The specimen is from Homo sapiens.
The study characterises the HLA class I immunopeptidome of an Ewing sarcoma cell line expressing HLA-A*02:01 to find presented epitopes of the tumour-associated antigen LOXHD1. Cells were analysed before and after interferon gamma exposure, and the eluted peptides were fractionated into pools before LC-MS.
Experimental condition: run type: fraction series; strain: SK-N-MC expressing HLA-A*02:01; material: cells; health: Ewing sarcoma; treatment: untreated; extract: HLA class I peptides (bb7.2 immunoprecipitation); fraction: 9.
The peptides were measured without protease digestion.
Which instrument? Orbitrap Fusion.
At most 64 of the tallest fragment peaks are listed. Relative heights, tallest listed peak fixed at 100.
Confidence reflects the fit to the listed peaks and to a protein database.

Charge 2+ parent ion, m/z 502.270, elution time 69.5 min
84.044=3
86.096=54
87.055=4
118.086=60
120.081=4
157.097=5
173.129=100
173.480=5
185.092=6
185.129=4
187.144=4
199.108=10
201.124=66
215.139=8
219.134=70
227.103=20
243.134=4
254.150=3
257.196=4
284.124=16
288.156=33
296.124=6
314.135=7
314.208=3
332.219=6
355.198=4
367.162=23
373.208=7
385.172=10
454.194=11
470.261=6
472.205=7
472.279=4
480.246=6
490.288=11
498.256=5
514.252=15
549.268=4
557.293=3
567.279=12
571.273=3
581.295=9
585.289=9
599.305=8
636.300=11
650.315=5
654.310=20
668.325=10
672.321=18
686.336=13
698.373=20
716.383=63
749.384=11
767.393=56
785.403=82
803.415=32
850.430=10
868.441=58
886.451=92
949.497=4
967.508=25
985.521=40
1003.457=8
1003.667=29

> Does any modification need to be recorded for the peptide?
None.

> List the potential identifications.
SLSPEGTLTV, almost certain, 99%

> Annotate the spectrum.
immonium E-18 (84.044) | immonium L/I (86.096) | y1 (118.086) | int(SP-28) (157.097) | a2 (173.129) | int(SP) (185.092) | int(TL-28) (187.144) | int(PE-28) (199.108) | b2 (201.124) | int(TL) (215.139) | y2 (219.134) | int(PE) (227.103) | int(PEG) (284.124) | b3 (288.156) | int(SPE-18) (296.124) | int(SPE) (314.135) | y3-18 (314.208) | y3 (332.219) | int(GTLT) (373.208) | int(PEGT) (385.172) | y5-18 (472.279) | y5 (490.288) | int(PEGTL) (498.256) | b5 (514.252) | b6 (571.273) | int(PEGTLT) (599.305) | b7-18 (654.310) | b7 (672.321) | y7-18 (698.373) | y7 (716.383) | b8-18 (767.393) | b8 (785.403) | y8 (803.415) | b9-18 (868.441) | b9 (886.451)

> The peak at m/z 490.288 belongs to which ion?
m/z 490.288 is due to y5, that is, the last 5 residues (GTLTV), charge 1+.

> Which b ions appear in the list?
b2, b3, b5, b6, b7, b8 and b9.

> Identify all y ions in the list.
y1, y2, y3, y5, y7 and y8.